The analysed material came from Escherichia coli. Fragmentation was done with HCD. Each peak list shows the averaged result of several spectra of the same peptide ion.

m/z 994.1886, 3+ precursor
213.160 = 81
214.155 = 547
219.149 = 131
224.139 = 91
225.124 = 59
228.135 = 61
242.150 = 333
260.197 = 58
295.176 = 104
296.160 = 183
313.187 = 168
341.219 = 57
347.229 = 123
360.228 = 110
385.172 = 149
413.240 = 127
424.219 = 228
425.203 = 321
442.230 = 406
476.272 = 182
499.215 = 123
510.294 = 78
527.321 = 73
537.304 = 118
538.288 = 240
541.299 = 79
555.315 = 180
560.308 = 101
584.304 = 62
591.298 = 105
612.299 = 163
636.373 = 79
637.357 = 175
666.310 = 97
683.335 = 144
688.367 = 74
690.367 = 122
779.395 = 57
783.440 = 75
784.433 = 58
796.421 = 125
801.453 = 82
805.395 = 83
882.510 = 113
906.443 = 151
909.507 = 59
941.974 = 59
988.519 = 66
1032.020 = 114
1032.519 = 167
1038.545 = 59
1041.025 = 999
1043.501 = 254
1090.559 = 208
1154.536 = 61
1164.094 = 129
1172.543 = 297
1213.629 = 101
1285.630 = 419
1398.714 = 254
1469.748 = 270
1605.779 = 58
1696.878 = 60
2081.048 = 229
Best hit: QIAEIVFVPTGENLAIIEHTDVDESLK
Chance of being right: 99%
Modified residues: none | Theoretical neutral mass: 2979.5441 Da | Explained intensity: 84% | Protein match: Uncharacterized protein YjdJ (yjdJ, P39274) | Species: Escherichia coli
Ion assignments: 260.20 is y2 +LK, 347.23 is y3 +S, 476.27 is y4 +E, 591.30 is y5 +D, 690.37 is y6 +V, 805.40 is y7 +D, 906.44 is y8 +T, 1043.50 is y9 +H, 1172.54 is y10 +E, 1285.63 is y11 +I, 1469.75 is y13 +AI, 1696.88 is y15 +NL, 941.97 is y17++ +GE, 2081.05 is y19 +PT, 1041.03 is y19++, 1090.56 is y20++ +V, 1164.09 is y21++ +F, 1213.63 is y22++ +V, 242.15 is b2 +QI, 313.19 is b3 +A, 442.23 is b4 +E, 555.32 is b5 +I, 801.45 is b7 +VF, 1154.54 is y10-H2O, 1032.02 is y19-H2O++, 1032.52 is y19-NH3++, 224.14 is b2-H2O, 225.12 is b2-NH3, 295.18 is b3-H2O, 424.22 is b4-H2O, 425.20 is b4-NH3, 537.30 is b5-H2O, 538.29 is b5-NH3, 636.37 is b6-H2O, 637.36 is b6-NH3, 783.44 is b7-H2O, 882.51 is b8-H2O, 214.16 is a2, 527.32 is a5, 988.52 is parent-NH3+++, 213.16 is int. IV, 228.14 is int. NL, 360.23 is int. IVF, 385.17 is int. PTGE, 413.24 is int. AEIV, 499.22 is int. PTGEN, 612.30 is int. PTGENL, 784.43 is b7-H2O 13C